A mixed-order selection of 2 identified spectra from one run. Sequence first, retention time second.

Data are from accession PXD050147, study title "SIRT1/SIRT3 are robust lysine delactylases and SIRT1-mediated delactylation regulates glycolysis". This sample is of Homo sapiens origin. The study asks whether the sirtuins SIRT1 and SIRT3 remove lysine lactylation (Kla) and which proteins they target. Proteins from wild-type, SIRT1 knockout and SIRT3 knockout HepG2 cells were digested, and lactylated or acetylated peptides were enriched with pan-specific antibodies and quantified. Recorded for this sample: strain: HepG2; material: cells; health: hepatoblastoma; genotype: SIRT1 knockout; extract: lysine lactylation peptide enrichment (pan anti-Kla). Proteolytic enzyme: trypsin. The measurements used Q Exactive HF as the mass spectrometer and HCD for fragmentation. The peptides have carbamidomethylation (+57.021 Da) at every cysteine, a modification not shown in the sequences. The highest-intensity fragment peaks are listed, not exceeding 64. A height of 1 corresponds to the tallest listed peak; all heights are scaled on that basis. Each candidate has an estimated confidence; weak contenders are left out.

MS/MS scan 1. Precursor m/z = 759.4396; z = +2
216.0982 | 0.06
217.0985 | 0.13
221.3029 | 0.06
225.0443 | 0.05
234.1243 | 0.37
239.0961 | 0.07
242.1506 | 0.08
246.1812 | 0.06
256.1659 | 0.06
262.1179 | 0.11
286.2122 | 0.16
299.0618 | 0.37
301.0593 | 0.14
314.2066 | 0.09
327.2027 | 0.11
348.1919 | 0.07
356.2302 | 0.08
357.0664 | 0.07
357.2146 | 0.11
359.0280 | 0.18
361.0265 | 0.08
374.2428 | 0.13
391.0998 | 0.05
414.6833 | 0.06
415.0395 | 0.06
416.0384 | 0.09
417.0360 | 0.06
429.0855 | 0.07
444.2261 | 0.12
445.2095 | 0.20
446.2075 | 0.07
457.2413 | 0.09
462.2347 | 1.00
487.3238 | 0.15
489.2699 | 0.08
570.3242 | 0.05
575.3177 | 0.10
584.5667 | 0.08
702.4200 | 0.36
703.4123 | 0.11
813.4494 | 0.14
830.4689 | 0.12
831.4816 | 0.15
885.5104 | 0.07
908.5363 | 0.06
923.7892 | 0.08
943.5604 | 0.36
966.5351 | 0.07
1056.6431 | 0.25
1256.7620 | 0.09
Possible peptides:
  NFK(+72.02)LLQSQLQVK (confidence 90%)
Peak labels:
int. QS 216.0982
a2 234.1243
int. LQ 242.1506
y2 246.1812
b2 262.1179
int. K(+72.02)L-28 286.2122
int. K(+72.02)L 314.2066
int. FK(+72.02) 348.1919
y3-18 356.2302
y3-17 357.2146
y3 374.2428
b3-18 444.2261
b3-17 445.2095
int. LQSQ 457.2413
b3 462.2347
y4 487.3238
b4 575.3177
y6 702.4200
y7-17 813.4494
y7 830.4689
y8 943.5604
y9 1056.6431
y10 1256.7620
RT (min): 92.1

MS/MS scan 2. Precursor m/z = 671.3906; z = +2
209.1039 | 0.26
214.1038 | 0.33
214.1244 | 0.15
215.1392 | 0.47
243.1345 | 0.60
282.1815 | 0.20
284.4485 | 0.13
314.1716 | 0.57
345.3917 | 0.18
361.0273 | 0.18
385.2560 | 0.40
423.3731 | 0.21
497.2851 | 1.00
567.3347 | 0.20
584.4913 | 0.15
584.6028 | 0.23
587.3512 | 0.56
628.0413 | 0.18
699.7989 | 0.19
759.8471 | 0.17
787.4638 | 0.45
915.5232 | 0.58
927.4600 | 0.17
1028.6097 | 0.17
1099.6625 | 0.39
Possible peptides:
  LEALQK(+72.02)TTPIR (confidence 90%)
Peak labels:
a2 215.1392
b2 243.1345
b3 314.1716
y3 385.2560
y5 587.3512
y6 787.4638
y7 915.5232
y8 1028.6097
RT (min): 60.5